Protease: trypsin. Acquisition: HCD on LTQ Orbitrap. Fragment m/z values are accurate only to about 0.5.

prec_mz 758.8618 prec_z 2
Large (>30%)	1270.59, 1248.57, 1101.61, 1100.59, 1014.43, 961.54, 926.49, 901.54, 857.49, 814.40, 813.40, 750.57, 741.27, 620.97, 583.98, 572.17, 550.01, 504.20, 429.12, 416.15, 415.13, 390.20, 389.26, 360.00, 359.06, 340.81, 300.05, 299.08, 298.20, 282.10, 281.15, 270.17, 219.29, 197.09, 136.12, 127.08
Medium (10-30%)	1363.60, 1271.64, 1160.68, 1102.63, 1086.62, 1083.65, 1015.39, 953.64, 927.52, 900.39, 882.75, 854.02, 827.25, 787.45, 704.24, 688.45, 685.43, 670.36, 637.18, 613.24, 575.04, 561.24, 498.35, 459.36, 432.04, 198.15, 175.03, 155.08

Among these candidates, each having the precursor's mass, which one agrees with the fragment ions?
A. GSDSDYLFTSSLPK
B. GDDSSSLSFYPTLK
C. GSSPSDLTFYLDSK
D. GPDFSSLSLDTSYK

(D)
Tally of matched b and y ions: 2 for A, 2 for B, 2 for C and 9 for D.

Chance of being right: 99%
Annotated peaks: y4 at 498.35, y5 +D at 613.24, y7 +SL at 813.40, y8 +L at 926.49, y10 +SS at 1100.59, b2 +GP at 155.08, b3 +D at 270.17, b5 +FS at 504.20, b7 +SL at 704.24, y10-17 at 1083.65, a2 at 127.08, immonium Y at 136.12